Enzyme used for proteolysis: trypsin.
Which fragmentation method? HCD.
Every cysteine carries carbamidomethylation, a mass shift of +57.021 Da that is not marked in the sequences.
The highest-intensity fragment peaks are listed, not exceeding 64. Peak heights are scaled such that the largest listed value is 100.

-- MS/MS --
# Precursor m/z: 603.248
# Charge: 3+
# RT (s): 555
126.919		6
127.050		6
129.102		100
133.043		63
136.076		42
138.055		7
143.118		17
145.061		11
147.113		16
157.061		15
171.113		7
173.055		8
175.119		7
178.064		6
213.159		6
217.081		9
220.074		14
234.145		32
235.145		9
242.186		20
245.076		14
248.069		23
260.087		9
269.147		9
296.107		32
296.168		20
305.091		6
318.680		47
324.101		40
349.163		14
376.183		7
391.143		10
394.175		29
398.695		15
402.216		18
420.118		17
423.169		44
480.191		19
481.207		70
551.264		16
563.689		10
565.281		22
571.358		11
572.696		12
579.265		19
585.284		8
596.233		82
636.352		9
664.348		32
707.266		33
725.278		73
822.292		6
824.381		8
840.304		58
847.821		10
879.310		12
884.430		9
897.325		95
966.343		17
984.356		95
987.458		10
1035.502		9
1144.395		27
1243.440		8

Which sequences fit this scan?
LKCYVCSGDEDSCSK
P(correct): 99%

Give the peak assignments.
147.113 y1 +K | 234.145 y2 +S | 394.175 y3 +C | 481.207 y4 +S | 596.233 y5 +D | 725.278 y6 +E | 840.304 y7 +D | 897.325 y8 +G | 984.356 y9 +S | 1144.395 y10 +C | 572.696 y10^2 | 847.821 y14^2 | 242.186 b2 +LK | 402.216 b3 +C | 565.281 b4 +Y | 664.348 b5 +V | 824.381 b6 +C | 129.102 y1-H2O | 707.266 y6-H2O | 822.292 y7-H2O | 879.310 y8-H2O | 966.343 y9-H2O | 563.689 y10-H2O^2 | 636.352 a5 | 127.050 int SG-H2O | 145.061 int SG | 173.055 int GD | 217.081 int DE-CO | 220.074 int CS-CO | 245.076 int DE | 248.069 int CS | 260.087 int SGD | 296.107 int CY-CO | 305.091 int CSG | 324.101 int CY | 420.118 int CSGD | 423.169 int CYV | 551.264 int KCYV | 133.043 imm. C(cam) | 136.076 imm. Y

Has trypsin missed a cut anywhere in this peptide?
n = 1; after K2.

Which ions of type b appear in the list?
b2, b3, b4, b5 and b6.

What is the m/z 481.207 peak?
The ion y4 gives the peak at m/z 481.207; it corresponds to the last 4 residues (SCSK), charge 1+.